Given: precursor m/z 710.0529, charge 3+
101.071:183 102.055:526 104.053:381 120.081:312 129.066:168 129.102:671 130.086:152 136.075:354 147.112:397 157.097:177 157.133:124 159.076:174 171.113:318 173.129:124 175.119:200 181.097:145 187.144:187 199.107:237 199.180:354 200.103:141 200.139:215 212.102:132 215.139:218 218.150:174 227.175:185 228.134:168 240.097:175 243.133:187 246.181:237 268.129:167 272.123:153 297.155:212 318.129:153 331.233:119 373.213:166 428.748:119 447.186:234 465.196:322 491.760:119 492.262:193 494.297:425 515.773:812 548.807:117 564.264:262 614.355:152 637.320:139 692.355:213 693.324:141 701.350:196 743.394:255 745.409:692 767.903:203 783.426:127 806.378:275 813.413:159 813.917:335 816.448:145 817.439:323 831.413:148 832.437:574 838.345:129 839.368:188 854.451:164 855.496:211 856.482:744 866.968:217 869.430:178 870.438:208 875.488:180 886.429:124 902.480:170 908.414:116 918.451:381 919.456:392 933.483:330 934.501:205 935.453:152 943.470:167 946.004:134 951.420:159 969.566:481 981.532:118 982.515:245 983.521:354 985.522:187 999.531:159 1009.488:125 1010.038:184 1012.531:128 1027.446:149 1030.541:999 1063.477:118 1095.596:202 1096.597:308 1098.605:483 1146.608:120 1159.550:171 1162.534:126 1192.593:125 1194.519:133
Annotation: y1 +K = 147.11, y2 +A = 218.15, y3 +I = 331.23, y7 = 745.41, y7^2+ = 373.21, y8 +S = 832.44, y9 +T = 933.48, y10 +P = 1030.54, y10^2+ = 515.77, b2 +VG = 157.10, b3 +D = 272.12, b6 +TKI = 614.36, b7 +E = 743.39, b8 +L = 856.48, b8^2+ = 428.75, b9 +L = 969.57, b10 +E = 1098.61, y1-NH3 = 130.09, y2-H2O = 200.14, y10-H2O = 1012.53, b19-H2O^2+ = 982.52, a2 = 129.10, internal EST = 318.13, immonium E = 102.06
Best hit: VGDTKIELLEPTSPESTIAK
Certainty: 99%
Matched intensity: 37%; Backbone bonds with an ion: 13 of 19; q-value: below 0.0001; Protein match: Methylmalonyl-CoA epimerase (mce, A0AB37MDU6); Protein positions: 49-68; Measured neutral mass: 2127.137 Da

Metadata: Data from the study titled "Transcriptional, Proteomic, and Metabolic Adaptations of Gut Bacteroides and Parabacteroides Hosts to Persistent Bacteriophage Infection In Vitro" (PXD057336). Cleaved with trypsin. Spectra were acquired by HCD fragmentation; the instrument was Orbitrap Exploris 480.